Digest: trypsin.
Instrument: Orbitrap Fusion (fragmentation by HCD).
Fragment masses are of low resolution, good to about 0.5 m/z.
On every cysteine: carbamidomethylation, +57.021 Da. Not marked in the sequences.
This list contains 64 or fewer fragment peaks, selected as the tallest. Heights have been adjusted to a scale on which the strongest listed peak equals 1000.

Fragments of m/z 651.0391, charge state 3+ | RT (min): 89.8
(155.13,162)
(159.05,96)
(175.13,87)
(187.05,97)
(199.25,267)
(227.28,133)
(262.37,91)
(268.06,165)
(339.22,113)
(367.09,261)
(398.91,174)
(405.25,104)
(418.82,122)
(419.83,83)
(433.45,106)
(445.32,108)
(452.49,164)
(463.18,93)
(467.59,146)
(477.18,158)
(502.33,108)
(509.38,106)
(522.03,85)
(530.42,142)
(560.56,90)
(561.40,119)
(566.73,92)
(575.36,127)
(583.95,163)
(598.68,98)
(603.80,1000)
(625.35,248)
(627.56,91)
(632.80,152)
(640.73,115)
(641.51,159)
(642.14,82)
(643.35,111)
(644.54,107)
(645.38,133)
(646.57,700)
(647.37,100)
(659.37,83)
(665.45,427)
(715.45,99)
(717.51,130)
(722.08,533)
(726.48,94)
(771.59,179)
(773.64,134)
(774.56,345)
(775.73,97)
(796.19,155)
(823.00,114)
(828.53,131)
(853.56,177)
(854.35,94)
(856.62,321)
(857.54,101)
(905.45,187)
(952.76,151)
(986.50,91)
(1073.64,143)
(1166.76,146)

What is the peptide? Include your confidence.
AAPGLVLYTLVGHELIER
ID confidence: very strong
Also possible: none

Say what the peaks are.
ion	m/z
y1	175.13
y6++	398.91
b6	509.38
y4	530.42
y10++	583.95
y16+++	603.80
y5-H2O	641.51
prec-H2O+++	645.38
b13++	646.57
y5	659.37
y11++	665.45
y12++	722.08
y13++	771.59
y7	853.56
y15++	856.62
y16++	905.45
y8	952.76
y10	1166.76

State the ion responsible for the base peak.
m/z 603.80 is y16+++: the last 16 residues (PGLVLYTLVGHELIER), charge 3+.

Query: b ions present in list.
b6 and b13.

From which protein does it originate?
Putative pyruvate, phosphate dikinase regulatory protein (BK022_14095, A0A1S1P4X5), residues 58 to 75.